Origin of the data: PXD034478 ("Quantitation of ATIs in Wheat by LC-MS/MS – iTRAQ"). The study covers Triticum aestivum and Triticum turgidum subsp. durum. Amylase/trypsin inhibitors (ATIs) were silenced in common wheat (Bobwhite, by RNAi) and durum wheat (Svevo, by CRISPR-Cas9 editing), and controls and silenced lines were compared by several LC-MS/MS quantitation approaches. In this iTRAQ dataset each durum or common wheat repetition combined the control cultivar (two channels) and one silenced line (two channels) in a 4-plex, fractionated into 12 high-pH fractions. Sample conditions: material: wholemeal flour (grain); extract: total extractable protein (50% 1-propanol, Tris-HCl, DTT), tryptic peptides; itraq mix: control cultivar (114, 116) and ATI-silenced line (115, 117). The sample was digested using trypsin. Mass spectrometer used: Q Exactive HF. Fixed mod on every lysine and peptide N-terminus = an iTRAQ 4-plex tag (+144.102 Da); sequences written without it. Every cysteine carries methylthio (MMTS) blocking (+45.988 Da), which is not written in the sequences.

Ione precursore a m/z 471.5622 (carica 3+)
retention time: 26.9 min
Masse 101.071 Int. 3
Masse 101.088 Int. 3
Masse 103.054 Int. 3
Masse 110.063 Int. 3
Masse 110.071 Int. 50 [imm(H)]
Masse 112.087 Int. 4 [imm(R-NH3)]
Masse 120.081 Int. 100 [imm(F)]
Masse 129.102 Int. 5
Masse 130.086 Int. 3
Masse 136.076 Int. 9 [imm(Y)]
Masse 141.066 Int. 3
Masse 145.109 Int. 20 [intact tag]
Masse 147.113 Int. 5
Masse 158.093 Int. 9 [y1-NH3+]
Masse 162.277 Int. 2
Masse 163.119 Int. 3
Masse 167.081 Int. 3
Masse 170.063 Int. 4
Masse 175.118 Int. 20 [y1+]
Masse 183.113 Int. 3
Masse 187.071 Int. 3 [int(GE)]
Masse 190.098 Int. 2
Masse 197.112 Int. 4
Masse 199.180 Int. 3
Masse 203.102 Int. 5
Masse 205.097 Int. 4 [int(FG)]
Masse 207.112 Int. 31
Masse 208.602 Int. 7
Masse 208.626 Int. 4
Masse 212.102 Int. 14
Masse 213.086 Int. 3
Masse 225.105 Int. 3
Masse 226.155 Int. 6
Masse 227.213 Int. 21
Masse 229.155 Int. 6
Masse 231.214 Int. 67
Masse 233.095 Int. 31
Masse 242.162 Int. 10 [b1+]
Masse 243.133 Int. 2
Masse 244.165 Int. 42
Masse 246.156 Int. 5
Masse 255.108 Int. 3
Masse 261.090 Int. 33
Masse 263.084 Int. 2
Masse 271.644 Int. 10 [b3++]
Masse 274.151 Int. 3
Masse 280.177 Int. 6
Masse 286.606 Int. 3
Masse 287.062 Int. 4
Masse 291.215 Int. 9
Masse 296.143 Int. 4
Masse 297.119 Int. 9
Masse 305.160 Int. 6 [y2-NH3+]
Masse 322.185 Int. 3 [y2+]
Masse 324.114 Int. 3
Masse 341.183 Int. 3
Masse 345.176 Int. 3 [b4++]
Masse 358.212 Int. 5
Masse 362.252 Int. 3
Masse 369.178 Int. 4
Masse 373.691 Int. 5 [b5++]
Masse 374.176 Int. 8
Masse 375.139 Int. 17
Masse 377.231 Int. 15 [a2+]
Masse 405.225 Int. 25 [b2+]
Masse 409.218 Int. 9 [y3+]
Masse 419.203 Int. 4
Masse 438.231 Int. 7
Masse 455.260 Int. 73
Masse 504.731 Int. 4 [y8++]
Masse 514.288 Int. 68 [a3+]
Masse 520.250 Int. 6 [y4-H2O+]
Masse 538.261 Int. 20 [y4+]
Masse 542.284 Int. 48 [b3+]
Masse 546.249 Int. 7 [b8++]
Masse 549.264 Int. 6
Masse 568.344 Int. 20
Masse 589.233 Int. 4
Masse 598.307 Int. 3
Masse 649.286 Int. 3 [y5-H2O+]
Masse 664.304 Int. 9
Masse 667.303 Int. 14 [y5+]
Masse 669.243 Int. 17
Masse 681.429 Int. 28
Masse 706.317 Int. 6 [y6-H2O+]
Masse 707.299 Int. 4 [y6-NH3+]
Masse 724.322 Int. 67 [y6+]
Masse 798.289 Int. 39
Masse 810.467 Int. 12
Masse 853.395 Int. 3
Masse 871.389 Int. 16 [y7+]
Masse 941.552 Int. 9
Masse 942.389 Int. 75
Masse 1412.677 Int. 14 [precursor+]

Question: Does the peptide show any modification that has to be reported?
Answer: No.

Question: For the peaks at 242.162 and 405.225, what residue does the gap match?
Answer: Gap of 163.063 observed, consistent with residue mass 163.063 for tyrosine (Y).

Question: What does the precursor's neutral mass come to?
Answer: 1411.665 Da = 3 × (m/z − 1.00728).

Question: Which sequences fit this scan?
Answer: PYHFGEESFR
Chance of being right: 0.99

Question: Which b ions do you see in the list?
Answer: b1, b2, b3, b4, b5 and b8.

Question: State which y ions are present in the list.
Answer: y1, y2, y3, y4, y5, y6, y7 and y8.

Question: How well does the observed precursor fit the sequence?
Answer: That is an error of +0.4 ppm, since the calculated m/z is 471.5620.